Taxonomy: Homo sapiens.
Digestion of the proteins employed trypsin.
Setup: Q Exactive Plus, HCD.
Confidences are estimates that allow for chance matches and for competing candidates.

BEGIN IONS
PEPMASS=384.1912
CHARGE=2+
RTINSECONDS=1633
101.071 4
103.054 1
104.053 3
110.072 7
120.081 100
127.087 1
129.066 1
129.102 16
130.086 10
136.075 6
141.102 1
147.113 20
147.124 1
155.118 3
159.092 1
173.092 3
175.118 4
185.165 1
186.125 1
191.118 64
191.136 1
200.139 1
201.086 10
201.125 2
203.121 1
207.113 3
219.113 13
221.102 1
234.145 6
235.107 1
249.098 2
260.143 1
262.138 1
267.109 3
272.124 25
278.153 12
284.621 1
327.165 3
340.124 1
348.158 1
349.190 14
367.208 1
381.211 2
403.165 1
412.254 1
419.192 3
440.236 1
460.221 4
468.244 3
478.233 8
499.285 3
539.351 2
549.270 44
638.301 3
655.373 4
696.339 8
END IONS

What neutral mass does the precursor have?
766.368 Da. Working: subtract the proton mass 1.00728 from the m/z, then multiply by 2.

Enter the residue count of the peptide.
Number of residues: 7.

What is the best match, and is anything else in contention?
AFAEAMK
P(correct): 99%
Other candidates: n/a

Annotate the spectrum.
147.113 y1, 278.153 y2, 349.190 y3, 478.233 y4, 549.270 y5, 696.339 y6, 219.113 b2, 419.192 b4, 129.102 y1-H2O, 130.086 y1-NH3, 260.143 y2-H2O, 460.221 y4-H2O, 191.118 a2, 173.092 int AE-CO, 201.086 int AE, 272.124 int AEA, 348.158 int FAE, 403.165 int AEAM, 104.053 imm(M), 120.081 imm(F)

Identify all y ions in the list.
y1, y2, y3, y4, y5 and y6.

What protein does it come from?
Succinate-semialdehyde dehydrogenase, mitochondrial (ALDH5A1, P51649), residues 359 to 365.